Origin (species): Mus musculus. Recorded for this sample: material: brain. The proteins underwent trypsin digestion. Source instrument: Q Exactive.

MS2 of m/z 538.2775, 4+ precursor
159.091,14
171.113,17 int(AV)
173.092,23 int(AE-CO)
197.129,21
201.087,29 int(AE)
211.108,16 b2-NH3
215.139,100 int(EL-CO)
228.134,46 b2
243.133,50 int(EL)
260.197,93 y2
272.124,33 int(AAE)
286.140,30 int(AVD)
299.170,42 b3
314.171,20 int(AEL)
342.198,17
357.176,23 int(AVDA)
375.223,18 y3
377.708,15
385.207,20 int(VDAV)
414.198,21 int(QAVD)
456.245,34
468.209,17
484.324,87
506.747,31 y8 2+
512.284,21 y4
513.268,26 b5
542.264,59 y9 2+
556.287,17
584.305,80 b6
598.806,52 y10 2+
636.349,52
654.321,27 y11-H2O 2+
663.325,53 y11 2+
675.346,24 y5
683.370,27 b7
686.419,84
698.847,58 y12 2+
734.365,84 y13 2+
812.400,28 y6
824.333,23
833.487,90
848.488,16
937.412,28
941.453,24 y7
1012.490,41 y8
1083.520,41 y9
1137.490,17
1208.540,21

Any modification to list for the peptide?
No, none.

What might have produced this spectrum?
VQAVDAVAAELAAEHYHDIK
Probability correct: 99%

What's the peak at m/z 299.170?
Ion: b3. m/z: 299.170. Corresponds to the first 3 residues (VQA), charge 1+.

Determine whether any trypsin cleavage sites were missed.
None present.

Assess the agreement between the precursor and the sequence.
+0.2 ppm, based on a calculated m/z of 538.2774.

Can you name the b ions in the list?
b2, b3, b5, b6 and b7.